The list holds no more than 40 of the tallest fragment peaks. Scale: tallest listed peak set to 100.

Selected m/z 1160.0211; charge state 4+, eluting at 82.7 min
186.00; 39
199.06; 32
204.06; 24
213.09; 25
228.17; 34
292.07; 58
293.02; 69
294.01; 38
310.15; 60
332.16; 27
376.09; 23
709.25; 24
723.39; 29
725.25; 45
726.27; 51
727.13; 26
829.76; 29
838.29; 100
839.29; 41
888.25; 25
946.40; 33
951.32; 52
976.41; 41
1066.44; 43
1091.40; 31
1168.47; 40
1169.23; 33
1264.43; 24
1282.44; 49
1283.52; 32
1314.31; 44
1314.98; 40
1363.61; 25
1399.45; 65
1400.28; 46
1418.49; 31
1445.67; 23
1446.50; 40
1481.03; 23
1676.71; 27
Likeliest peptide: GNDDHWIIDTDYETYAVQYSCRLLNLDGTCADSYSFVFAR
Assignment confidence: 90%
Not ruled out: -
Modifications: none
Chemical formula: C205H294N52O68S2
Calculated mass: 4636.0587 Da
Backbone bonds with an ion: 10 of 39
Residues whose order the peaks leave open: G1-W6, T10-D11, E13-V17, Q18-A31, S33-Y34, S35-R40
Matched peaks:
186.00; 39 n/a
199.06; 32 n/a
204.06; 24 n/a
213.09; 25 n/a
228.17; 34 y2-H2O
292.07; 58 n/a
293.02; 69 n/a
294.01; 38 n/a
310.15; 60 n/a
332.16; 27 n/a
376.09; 23 y3-NH3
709.25; 24 y6-NH3
723.39; 29 b12++
725.25; 45 b6
726.27; 51 y6
727.13; 26 y6 iso1
829.76; 29 n/a
838.29; 100 b7
839.29; 41 b7 iso1
888.25; 25 n/a
946.40; 33 n/a
951.32; 52 b8
976.41; 41 y8
1066.44; 43 b9
1091.40; 31 y9
1168.47; 40 n/a
1169.23; 33 n/a
1264.43; 24 b11-H2O
1282.44; 49 b11
1283.52; 32 b11 iso1
1314.31; 44 n/a
1314.98; 40 y23++
1363.61; 25 n/a
1399.45; 65 n/a
1400.28; 46 n/a
1418.49; 31 n/a
1445.67; 23 b12
1446.50; 40 n/a
1481.03; 23 n/a
1676.71; 27 n/a

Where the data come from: The proteins were cleaved with trypsin. Fragmentation by HCD. The fragment scans are low resolution (about ±0.5 m/z).